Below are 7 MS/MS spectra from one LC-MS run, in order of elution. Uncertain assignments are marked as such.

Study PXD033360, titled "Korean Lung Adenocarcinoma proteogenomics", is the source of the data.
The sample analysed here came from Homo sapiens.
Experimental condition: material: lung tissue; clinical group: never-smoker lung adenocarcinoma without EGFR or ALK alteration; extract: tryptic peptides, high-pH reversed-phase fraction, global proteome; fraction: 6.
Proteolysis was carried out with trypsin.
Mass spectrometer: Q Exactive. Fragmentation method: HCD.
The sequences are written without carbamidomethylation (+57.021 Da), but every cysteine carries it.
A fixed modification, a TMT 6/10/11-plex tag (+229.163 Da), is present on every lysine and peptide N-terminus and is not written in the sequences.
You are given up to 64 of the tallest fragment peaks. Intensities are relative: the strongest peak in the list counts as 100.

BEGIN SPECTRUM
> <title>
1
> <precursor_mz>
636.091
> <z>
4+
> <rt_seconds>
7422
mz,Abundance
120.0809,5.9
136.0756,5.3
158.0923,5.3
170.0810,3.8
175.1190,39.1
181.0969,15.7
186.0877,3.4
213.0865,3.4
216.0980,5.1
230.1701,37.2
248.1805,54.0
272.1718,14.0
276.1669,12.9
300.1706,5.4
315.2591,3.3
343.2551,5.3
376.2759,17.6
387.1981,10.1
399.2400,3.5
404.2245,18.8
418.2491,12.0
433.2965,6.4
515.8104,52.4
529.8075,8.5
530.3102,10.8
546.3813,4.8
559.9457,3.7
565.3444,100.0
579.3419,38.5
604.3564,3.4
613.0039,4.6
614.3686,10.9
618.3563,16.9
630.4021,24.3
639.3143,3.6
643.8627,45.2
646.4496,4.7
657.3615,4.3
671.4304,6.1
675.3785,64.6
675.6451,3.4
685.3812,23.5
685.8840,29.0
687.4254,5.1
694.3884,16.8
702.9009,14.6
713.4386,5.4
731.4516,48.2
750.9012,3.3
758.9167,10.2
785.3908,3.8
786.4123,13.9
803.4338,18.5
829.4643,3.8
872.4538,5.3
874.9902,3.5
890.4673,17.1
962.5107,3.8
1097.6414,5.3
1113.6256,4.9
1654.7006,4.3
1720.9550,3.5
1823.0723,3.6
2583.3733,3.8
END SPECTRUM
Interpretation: STVLTPM(ox)FVETQASQGTLQTR via the M+1 peak (prob. 80%); else STVLTP(ox)MFVETQASQGTLQTR via the M+1 peak (prob. 10%)
Localization is not certain.
Peak identities, assuming the first:
175.1190 y1
276.1669 y2
404.2245 y3
618.3563 y5
675.3785 y6
803.4338 y7
890.4673 y8
418.2491 b2
630.4021 b4
731.4516 b5
158.0923 y1-NH3
387.1981 y3-NH3
657.3615 y6-H2O
786.4123 y7-NH3
872.4538 y8-H2O
713.4386 b5-H2O
120.0809 imm(F)
230.1701 cleaved tag

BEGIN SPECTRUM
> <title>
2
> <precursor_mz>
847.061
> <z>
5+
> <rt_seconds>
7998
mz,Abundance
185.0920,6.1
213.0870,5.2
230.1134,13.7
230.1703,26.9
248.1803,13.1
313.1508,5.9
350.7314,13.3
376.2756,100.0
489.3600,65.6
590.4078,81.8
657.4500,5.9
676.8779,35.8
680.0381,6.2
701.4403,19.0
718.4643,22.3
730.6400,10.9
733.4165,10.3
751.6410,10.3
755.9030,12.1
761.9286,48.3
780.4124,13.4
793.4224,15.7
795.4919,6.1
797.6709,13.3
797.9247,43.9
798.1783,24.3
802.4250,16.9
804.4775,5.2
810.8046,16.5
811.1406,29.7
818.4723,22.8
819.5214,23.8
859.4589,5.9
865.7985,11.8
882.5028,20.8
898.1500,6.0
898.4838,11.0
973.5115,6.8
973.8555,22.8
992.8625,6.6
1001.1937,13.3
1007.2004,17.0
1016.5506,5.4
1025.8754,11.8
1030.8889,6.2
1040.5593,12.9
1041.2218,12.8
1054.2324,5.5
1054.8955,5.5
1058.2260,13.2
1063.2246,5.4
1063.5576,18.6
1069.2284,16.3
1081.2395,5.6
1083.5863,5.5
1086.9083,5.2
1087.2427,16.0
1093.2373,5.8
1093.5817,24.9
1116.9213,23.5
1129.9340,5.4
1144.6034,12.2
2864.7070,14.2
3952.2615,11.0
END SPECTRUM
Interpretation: ALIERPSQNNIGIQTM(ox)ECSLRVPETVSAATQTIK via the M+1 peak (prob. 75%); else ALIERPSQNNIGIQTMECSLRVP(ox)ETVSAATQTIK via the M+1 peak (prob. 15%)
Localization is not certain.
Peak identities, assuming the first:
376.2756 y1
489.3600 y2
590.4078 y3
718.4643 y4
819.5214 y5
676.8779 b10++
733.4165 b11++
761.9286 b12++
818.4723 b13++
882.5028 b14++
701.4403 y4-NH3
350.7314 y4-H2O++
795.4919 b5-NH3
185.0920 int. PS
230.1134 int. QT
313.1508 int. PSQ
230.1703 cleaved tag

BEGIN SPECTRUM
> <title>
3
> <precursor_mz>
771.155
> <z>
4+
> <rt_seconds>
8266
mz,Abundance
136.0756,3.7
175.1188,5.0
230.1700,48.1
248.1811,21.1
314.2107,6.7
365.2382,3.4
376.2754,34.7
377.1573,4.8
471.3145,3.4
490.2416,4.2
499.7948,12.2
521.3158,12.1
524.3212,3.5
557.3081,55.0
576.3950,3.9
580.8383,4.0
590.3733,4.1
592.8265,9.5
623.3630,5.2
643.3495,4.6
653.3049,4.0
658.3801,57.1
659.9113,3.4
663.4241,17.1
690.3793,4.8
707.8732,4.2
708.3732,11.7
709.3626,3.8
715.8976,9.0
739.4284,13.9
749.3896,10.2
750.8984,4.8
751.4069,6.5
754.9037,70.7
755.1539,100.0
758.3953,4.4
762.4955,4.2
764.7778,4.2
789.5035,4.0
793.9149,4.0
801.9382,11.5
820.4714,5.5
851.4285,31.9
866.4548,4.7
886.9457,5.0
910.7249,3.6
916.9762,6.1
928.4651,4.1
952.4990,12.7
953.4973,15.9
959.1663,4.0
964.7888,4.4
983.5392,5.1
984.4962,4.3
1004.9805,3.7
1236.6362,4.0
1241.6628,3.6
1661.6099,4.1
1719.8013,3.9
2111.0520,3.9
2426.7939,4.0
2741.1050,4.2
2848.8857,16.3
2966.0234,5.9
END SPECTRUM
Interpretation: LQRELEDATETADAM(ox)NREVSSLK via the M+1 peak (prob. 99%)
Chemical formula: C122[13C]8H220N34[15N]2O47S | Order taken from the database: L1-Q2, E4-E6, M15-N16, R17-E18, S21-L22
Peak identities:
376.2754 y1
576.3950 y3
663.4241 y4
762.4955 y5
524.3212 y7++
690.3793 y10++
984.4962 y16++
471.3145 b2
314.2107 b3++
499.7948 b6++
557.3081 b7++
592.8265 b8++
643.3495 b9++
707.8732 b10++
758.3953 b11++
793.9149 b12++
851.4285 b13++
886.9457 b14++
658.3801 y10-CH4SO++
952.4990 y16-CH4SO++
739.4284 b4-NH3
749.3896 b11-H2O++
754.9037 precursor-CH4SO++++
230.1700 cleaved tag
708.3732 b10++ isotope
755.1539 precursor-CH4SO++++ isotope

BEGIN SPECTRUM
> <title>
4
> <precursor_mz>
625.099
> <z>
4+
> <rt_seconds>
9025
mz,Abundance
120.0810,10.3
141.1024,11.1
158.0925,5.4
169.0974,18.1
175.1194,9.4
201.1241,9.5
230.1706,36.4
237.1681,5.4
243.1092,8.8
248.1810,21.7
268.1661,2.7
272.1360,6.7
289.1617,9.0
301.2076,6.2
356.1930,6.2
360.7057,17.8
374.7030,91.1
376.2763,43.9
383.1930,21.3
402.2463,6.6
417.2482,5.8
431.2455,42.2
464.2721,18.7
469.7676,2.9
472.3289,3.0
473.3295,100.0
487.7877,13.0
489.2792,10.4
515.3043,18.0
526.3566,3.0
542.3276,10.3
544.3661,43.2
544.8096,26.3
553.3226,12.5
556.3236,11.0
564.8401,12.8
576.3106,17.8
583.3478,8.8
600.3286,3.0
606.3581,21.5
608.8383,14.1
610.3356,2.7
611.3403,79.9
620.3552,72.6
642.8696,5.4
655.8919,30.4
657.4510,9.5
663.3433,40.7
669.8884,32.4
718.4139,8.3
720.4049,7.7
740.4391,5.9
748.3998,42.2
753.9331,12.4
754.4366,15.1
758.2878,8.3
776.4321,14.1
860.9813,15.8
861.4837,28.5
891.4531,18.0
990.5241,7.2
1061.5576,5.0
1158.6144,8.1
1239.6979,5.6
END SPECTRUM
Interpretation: GLDLGGRGGVQVPAVDISSSLGGR via the M+1 peak (prob. 99%)
Chemical formula: C103[13C]4H183N32[15N]O35 | Order taken from the database: G1-D3, L4-V10
Peak identities:
175.1194 y1
289.1617 y3
402.2463 y4
489.2792 y5
576.3106 y6
663.3433 y7
776.4321 y8
891.4531 y9
990.5241 y10
1061.5576 y11
1158.6144 y12
515.3043 b3
556.3236 b10++
1239.6979 b11
620.3552 b11++
669.8884 b12++
718.4139 b13++
753.9331 b14++
860.9813 b16++
158.0925 y1-NH3
272.1360 y3-NH3
469.7676 b8-NH3++
268.1661 int. VPA
383.1930 int. PAVD
230.1706 cleaved tag
754.4366 b14++ isotope
861.4837 b16++ isotope

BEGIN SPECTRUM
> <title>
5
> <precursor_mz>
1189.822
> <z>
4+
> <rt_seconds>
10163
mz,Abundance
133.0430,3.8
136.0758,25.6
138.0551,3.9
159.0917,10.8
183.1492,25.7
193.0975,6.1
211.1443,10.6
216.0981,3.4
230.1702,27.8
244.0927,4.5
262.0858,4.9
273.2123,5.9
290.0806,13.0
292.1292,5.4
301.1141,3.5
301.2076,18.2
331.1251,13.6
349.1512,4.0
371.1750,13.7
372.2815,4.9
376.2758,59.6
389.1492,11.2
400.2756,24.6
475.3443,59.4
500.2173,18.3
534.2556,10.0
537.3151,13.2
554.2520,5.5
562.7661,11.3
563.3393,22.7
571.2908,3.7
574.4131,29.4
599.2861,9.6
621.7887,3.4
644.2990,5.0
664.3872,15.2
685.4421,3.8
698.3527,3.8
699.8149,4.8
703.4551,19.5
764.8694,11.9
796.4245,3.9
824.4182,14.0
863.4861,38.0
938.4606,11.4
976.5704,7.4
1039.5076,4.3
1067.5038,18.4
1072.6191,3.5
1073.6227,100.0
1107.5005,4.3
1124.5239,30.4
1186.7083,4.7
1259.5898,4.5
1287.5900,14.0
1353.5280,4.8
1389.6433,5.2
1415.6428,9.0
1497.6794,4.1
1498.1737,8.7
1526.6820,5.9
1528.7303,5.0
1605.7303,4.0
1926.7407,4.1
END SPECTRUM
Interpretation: AVYTCNEGYQLLGEINYRECDTDGWTNDIPICEVVK via the M+3 peak (prob. 90%); else AVYTCNEGYQLLGEINYRECDTDGWTN(deam)DIPICEVVK via the M+2 peak (prob. 5%)
The 1 Da shift has two readings: isotope or deamidation.
Chemical formula: C201[13C]8H320N50[15N]2O68S3 | Order taken from the database: L12-D21, T22-D23, G24-D28
Peak identities, assuming the first:
376.2758 y1
475.3443 y2
574.4131 y3
703.4551 y4
863.4861 y5
976.5704 y6
1073.6227 y7
537.3151 y7++
1186.7083 y8
301.2076 b1
400.2756 b2
563.3393 b3
664.3872 b4
824.4182 b5
938.4606 b6
1067.5038 b7
1124.5239 b8
1287.5900 b9
1415.6428 b10
1528.7303 b11
1389.6433 b21++
1497.6794 b23++
685.4421 y4-H2O
1259.5898 y19-H2O++
1107.5005 b8-NH3
273.2123 a1
372.2815 a2
796.4245 a5
1039.5076 a7
183.1492 int. IP-CO
211.1443 int. IP
216.0981 int. TN
244.0927 int. NE
262.0858 int. TC
290.0806 int. EC
292.1292 int. YQ
301.1141 int. NEG
331.1251 int. TND
349.1512 int. GYQ
371.1750 int. PIC
389.1492 int. CEV
500.2173 int. PICE
599.2861 int. PICEV
698.3527 int. PICEVV
133.0430 imm(C(cam))
136.0758 imm(Y)
159.0917 imm(W)
230.1702 cleaved tag
1498.1737 b23++ isotope

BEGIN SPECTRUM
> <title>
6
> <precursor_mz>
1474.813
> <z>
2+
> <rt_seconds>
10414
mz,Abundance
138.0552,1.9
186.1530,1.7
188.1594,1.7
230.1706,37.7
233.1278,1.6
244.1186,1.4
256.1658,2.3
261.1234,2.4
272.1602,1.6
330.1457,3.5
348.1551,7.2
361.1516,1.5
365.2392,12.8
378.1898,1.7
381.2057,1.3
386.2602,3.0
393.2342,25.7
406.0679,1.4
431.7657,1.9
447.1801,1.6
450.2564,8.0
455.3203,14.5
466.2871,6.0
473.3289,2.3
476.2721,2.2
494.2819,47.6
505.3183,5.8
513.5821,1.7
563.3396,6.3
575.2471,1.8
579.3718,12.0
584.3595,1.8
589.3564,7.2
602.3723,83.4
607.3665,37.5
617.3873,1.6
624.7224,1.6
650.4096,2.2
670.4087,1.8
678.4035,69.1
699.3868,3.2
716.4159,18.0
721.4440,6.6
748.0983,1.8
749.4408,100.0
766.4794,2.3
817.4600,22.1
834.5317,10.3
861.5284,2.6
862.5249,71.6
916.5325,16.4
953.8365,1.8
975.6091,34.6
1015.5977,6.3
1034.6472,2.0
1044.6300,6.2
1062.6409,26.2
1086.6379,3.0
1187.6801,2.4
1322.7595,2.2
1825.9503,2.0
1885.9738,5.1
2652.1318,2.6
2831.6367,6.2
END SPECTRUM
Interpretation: YTIAALLSPYSYSTTAVVTNPKE via the M+1 peak (prob. 99%)
Chemical formula: C130[13C]8H217N27[15N]2O41 | Order taken from the database: P9-Y10, S11-T14, K22-E23
Peak identities:
505.3183 y2
602.3723 y3
716.4159 y4
817.4600 y5
916.5325 y6
1015.5977 y7
1086.6379 y8
1187.6801 y9
1885.9738 y15
393.2342 b1
494.2819 b2
607.3665 b3
678.4035 b4
749.4408 b5
862.5249 b6
975.6091 b7
1062.6409 b8
1322.7595 b10
584.3595 y3-H2O
699.3868 y4-NH3
476.2721 b2-H2O
589.3564 b3-H2O
1044.6300 b8-H2O
365.2392 a1
466.2871 a2
579.3718 a3
650.4096 a4
721.4440 a5
834.5317 a6
1034.6472 a8
233.1278 int. PY-CO
256.1658 int. IAA
261.1234 int. PY
272.1602 int. TAV
330.1457 int. SPY-H2O
348.1551 int. SPY
455.3203 int. PK
670.4087 int. TNPK
230.1706 cleaved tag

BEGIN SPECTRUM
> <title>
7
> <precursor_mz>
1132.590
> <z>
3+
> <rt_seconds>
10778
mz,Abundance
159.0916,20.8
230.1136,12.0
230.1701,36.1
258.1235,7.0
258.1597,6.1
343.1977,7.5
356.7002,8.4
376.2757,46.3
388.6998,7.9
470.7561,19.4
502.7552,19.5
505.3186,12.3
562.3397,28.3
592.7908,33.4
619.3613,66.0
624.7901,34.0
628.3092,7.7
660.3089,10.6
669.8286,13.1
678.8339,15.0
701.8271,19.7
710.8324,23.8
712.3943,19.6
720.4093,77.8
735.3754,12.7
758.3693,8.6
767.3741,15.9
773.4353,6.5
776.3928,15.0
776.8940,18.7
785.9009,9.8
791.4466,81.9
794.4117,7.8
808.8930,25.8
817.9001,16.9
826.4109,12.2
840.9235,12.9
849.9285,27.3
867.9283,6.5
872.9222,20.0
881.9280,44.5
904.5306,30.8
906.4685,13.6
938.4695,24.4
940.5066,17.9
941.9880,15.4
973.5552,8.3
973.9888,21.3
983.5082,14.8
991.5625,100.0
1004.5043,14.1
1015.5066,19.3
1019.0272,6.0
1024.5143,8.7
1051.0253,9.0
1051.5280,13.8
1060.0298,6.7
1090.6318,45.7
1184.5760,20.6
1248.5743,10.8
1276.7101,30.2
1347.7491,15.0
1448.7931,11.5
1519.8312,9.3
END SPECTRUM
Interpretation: RM(ox)QDLDEDATLTQLATAWVSLATGGEK via the M+1 peak (prob. 99%)
Chemical formula: C140[13C]8H242N36[15N]2O50S | Order taken from the database: R1-D4, L5-D6, E7-D8
Peak identities:
376.2757 y1
505.3186 y2
562.3397 y3
619.3613 y4
720.4093 y5
791.4466 y6
904.5306 y7
991.5625 y8
1090.6318 y9
1276.7101 y10
1347.7491 y11
1448.7931 y12
1519.8312 y13
776.3928 b4
388.6998 b4++
1004.5043 b6
502.7552 b6++
1248.5743 b8
624.7901 b8++
660.3089 b9++
710.8324 b10++
767.3741 b11++
817.9001 b12++
881.9280 b13++
938.4695 b14++
973.9888 b15++
1024.5143 b16++
1060.0298 b17++
773.4353 y6-H2O
973.5552 y8-H2O
712.3943 b4-CH4SO
940.5066 b6-CH4SO
1184.5760 b8-CH4SO
701.8271 b10-H2O++
808.8930 b12-H2O++
872.9222 b13-H2O++
1015.5066 b16-H2O++
1051.0253 b17-H2O++
230.1136 int. TQ
258.1235 int. AW
343.1977 int. LTQ
159.0916 imm(W)
230.1701 cleaved tag
1051.5280 b17-H2O++ isotope